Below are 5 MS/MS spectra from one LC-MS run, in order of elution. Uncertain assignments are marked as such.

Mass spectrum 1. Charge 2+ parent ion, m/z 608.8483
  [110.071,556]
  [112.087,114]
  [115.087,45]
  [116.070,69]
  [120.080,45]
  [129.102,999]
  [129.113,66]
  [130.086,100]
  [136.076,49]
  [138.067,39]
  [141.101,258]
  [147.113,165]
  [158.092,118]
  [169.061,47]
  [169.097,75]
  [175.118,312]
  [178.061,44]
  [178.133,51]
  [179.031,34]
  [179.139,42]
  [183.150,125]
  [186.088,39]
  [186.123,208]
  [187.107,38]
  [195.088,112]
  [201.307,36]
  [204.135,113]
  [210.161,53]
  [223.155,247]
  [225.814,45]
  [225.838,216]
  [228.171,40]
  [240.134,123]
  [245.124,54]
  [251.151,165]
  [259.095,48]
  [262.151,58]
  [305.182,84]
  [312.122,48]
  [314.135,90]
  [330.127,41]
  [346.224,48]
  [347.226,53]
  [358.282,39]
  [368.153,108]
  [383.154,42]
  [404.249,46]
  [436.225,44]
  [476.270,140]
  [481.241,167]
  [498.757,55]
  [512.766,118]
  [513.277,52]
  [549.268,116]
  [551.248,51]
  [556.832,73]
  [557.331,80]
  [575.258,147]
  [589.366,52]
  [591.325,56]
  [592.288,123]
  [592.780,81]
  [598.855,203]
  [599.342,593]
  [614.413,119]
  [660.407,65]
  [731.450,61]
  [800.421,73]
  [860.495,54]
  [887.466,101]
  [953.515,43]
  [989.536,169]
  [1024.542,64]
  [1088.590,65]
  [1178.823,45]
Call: KVEEAAK[Carbamidomethyl]VTGK
How sure: 0.40
Also possible: something else (prob. 0.60)
Ion assignments: 129.102 is y(1)-H2O; 130.086 is y(1)-NH3; 147.113 is y(1); 186.123 is y(2)-H2O; 187.107 is y(2)-NH3; 204.135 is y(2); 210.161 is b(2)-H2O; 228.171 is b(2); 305.182 is y(3); 404.249 is y(4); 589.366 is y(5); 660.407 is y(6); 731.450 is y(7); 860.495 is y(8); 989.536 is y(9); 1088.590 is y(10)

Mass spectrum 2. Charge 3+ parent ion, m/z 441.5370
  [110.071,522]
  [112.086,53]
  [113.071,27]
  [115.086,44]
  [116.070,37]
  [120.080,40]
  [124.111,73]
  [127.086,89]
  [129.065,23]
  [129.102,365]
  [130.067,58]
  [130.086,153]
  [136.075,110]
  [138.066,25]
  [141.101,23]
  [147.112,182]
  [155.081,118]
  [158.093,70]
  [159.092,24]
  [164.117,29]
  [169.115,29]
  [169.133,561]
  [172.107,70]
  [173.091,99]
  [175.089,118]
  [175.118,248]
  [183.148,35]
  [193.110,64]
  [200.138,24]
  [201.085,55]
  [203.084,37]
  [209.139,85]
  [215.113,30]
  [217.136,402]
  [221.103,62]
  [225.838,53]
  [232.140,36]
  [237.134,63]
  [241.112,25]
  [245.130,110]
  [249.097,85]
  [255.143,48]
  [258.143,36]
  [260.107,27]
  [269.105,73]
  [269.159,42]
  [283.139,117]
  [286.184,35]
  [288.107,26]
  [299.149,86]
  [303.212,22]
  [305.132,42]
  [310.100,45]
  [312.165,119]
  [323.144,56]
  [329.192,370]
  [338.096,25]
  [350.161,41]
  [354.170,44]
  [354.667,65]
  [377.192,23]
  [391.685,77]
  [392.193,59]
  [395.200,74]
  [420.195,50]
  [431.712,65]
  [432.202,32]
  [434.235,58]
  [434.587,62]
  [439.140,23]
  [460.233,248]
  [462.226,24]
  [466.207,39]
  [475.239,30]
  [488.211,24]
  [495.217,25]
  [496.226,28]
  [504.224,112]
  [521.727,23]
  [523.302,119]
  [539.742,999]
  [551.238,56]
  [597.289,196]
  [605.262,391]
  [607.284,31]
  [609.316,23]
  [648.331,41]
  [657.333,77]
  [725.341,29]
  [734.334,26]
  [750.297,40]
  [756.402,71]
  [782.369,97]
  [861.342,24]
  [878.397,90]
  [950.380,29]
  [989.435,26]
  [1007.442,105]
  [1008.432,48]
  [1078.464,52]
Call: LMAED[Dehydrated]EEGYRK
How sure: 0.55
Also possible: LMAEDEE[Dehydrated]GYRK (prob. 0.15); LMAEDE[Dehydrated]EGYRK (prob. 0.15); something else (prob. 0.15)
The peaks do not settle the modification site.
Ion assignments (best match): 112.086 is Imm-R-NH3; 129.102 is y(1)-H2O; 130.086 is y(1)-NH3; 136.075 is Imm-Y; 147.112 is y(1); 217.136 is a(2); 245.130 is b(2); 286.184 is y(2)-NH3; 303.212 is y(2); 377.192 is GYR internal; 495.217 is y(8)-H2O^2; 504.224 is y(8)^2; 523.302 is y(4); 539.742 is y(9)^2; 605.262 is y(10)^2; 878.397 is y(7); 989.435 is y(8)-H2O; 1007.442 is y(8); 1078.464 is y(9)

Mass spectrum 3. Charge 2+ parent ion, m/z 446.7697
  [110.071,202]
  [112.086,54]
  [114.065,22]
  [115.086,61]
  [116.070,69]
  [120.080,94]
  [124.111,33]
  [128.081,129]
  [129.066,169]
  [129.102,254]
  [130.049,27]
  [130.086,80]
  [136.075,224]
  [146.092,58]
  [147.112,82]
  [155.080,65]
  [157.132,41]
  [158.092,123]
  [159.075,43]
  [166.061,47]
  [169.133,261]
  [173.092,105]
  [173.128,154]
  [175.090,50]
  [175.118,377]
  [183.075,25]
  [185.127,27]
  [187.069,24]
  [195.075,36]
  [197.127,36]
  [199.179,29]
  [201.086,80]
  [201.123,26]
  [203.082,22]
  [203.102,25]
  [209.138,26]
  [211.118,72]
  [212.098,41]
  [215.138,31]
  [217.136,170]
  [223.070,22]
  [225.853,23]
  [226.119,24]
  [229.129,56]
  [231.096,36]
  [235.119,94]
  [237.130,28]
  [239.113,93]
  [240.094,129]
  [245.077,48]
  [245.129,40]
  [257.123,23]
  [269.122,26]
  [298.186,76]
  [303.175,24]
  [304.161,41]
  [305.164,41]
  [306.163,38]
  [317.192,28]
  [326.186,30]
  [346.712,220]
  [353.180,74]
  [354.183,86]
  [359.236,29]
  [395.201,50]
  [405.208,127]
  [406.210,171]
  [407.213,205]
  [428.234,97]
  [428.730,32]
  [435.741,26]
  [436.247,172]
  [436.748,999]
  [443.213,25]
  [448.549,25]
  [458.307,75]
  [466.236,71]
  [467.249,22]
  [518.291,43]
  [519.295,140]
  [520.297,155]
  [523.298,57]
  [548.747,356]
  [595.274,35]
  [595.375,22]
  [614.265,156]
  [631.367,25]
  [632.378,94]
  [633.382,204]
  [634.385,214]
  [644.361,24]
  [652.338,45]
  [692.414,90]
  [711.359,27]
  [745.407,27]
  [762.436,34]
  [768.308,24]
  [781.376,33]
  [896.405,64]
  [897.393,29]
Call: SIPHVIAR
How sure: 0.98
Modified residues: none | Elemental formula: C40H69N13O10 | Theoretical neutral mass: 891.5290 Da | Matched intensity: 17% | Source protein: Actin-related protein 8 (ACTR8, Q9H981) | Organism: Homo sapiens | Cleavage: one end was not made by the enzyme
Ion assignments: 110.071 is Imm-H; 112.086 is Imm-R-NH3; 158.092 is y(1)-NH3; 173.128 is a(2); 175.118 is y(1); 201.123 is b(2); 229.129 is y(2)-NH3; 298.186 is y(5)^2; 346.712 is y(6)^2; 359.236 is y(3); 458.307 is y(4); 692.414 is y(6)

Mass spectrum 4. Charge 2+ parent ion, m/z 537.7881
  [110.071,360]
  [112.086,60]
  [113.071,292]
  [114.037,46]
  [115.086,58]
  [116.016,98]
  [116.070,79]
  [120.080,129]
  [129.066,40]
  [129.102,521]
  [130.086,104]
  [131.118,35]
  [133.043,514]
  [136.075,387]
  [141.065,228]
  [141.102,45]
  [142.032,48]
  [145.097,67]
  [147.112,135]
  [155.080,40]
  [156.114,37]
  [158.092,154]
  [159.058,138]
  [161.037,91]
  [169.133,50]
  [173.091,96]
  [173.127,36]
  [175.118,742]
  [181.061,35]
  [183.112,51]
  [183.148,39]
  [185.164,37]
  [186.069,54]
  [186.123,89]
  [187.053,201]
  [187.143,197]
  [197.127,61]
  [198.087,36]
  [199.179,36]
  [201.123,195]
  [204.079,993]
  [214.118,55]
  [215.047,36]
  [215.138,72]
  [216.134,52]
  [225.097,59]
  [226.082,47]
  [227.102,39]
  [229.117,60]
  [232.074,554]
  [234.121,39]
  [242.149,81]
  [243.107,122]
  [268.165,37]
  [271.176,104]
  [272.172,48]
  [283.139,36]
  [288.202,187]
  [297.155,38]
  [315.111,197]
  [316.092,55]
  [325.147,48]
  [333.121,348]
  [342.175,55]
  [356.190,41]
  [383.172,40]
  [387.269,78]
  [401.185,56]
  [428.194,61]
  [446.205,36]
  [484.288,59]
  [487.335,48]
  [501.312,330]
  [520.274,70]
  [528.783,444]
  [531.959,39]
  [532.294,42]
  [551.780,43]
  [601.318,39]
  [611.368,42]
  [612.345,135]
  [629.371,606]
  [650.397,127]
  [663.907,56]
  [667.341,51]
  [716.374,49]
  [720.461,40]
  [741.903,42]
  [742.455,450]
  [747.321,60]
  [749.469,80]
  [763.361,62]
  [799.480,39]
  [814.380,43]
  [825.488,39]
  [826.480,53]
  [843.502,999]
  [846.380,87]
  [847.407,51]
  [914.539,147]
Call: C[Carbamidomethyl]ATLQNVLR
How sure: 0.99
Modified residues: carbamidomethylation on C1 | Elemental formula: C44H79N15O14S | Theoretical neutral mass: 1073.5652 Da | Matched intensity: 60% | Source protein: Importin subunit beta-1 (KPNB1, Q14974) | Organism: Homo sapiens | Cleavage: one end was not made by the enzyme
Ion assignments: 112.086 is Imm-R-NH3; 133.043 is a(1); 145.097 is AT-CO internal; 155.080 is AT-H2O internal; 158.092 is y(1)-NH3; 173.091 is AT internal; 175.118 is y(1); 186.123 is NV-CO internal; 187.143 is TL-CO internal; 197.127 is TL-H2O internal; 204.079 is a(2); 214.118 is NV internal; 215.138 is TL internal; 232.074 is b(2); 242.149 is LQ internal; 243.107 is QN internal; 271.176 is y(2)-NH3; 288.202 is y(2); 315.111 is b(3)-H2O; 333.121 is b(3); 342.175 is QNV internal; 356.190 is LQN internal; 387.269 is y(3); 428.194 is b(4)-H2O; 446.205 is b(4); 484.288 is y(4)-NH3; 501.312 is y(4); 528.783 is precursor-H2O^2; 612.345 is y(5)-NH3; 629.371 is y(5); 742.455 is y(6); 825.488 is y(7)-H2O; 826.480 is y(7)-NH3; 843.502 is y(7); 914.539 is y(8)

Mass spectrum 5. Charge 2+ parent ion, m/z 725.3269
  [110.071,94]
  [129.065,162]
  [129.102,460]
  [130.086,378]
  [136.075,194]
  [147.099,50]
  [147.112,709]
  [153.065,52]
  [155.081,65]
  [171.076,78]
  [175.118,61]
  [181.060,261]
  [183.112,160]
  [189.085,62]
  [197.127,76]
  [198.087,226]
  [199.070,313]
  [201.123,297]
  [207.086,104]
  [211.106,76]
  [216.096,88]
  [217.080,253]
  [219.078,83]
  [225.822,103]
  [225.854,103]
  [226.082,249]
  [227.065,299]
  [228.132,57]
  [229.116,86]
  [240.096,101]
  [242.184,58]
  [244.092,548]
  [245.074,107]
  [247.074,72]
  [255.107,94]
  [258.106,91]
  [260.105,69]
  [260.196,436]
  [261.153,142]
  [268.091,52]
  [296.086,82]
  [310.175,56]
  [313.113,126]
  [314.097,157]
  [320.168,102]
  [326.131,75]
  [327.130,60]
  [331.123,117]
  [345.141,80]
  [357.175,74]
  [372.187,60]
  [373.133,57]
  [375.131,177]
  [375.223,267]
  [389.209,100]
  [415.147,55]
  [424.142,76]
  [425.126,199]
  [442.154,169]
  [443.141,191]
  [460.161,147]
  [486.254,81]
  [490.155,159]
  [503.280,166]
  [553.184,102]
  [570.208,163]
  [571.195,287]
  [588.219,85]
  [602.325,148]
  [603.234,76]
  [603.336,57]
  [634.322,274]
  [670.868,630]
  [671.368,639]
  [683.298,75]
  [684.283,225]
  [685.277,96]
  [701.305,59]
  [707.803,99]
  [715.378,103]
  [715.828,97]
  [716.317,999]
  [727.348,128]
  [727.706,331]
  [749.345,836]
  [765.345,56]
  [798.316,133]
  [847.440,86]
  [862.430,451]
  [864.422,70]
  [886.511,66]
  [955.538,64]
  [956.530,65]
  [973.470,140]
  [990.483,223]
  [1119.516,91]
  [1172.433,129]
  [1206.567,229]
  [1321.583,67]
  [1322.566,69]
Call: QN[Deamidated]SEQIDMQDIK
How sure: 0.99
Modified residues: deamidation on N2 | Elemental formula: C58H96N16O25S | Theoretical neutral mass: 1448.6453 Da | Matched intensity: 64% | Source protein: AT-rich interactive domain-containing protein 2 (ARID2, Q68CP9) | Organism: Homo sapiens
Ion assignments: 129.102 is y(1)-H2O; 130.086 is y(1)-NH3; 147.112 is y(1); 189.085 is SE-CO internal; 199.070 is SE-H2O internal; 201.123 is ID-CO internal; 216.096 is a(2); 217.080 is SE internal; 219.078 is DM-CO internal; 226.082 is b(2)-H2O; 227.065 is b(2)-NH3; 229.116 is ID internal; 240.096 is EQ-H2O internal; 242.184 is y(2)-H2O; 244.092 is b(2); 247.074 is DM internal; 258.106 is EQ internal; 260.105 is MQ internal; 260.196 is y(2); 313.113 is b(3)-H2O; 314.097 is b(3)-NH3; 327.130 is SEQ-H2O internal; 331.123 is b(3); 345.141 is SEQ internal; 357.175 is QID internal; 375.131 is DMQ internal; 375.223 is y(3); 442.154 is b(4)-H2O; 443.141 is b(4)-NH3; 460.161 is b(4); 486.254 is y(4)-NH3; 490.155 is DMQD internal; 503.280 is y(4); 570.208 is b(5)-H2O; 571.195 is b(5)-NH3; 588.219 is b(5); 634.322 is y(5); 683.298 is b(6)-H2O; 684.283 is b(6)-NH3; 701.305 is b(6); 716.317 is precursor-H2O^2; 749.345 is y(6); 798.316 is b(7)-H2O; 862.430 is y(7); 973.470 is y(8)-NH3; 990.483 is y(8); 1119.516 is y(9); 1172.433 is b(10)-H2O; 1206.567 is y(10); 1321.583 is y(11)

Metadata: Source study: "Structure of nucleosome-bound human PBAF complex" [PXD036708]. This one is from Homo sapiens. The sample: strain: Expi293F; material: purified recombinant PBAF complex bound to acetylated nucleosome; treatment: DSS cross-linking with ADP-BeF3. Peptides were generated by digestion with trypsin. The spectra come from Q Exactive, and fragmentation was by HCD.